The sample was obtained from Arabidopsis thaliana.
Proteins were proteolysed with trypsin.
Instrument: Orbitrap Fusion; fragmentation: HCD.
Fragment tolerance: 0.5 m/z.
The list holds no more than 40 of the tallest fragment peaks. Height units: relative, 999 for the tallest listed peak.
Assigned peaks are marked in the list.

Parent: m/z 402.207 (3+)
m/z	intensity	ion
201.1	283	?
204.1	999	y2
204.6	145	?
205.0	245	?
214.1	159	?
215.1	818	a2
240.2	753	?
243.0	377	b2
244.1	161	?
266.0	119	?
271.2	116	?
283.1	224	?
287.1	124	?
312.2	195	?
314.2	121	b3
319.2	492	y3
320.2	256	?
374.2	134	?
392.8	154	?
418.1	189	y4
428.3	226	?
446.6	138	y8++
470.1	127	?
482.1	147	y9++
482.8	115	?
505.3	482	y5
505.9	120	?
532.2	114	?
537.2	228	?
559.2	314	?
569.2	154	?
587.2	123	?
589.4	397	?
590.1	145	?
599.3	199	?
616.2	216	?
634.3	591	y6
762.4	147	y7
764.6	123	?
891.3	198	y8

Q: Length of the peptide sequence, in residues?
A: 11 residues long.

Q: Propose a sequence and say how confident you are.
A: LEAEKESVDGK
Match confidence: almost certain

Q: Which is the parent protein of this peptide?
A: TSK-associating protein 1 (TSA1, F4ICX9), residues 692 to 702 (not unique: other genes encoding it, 3).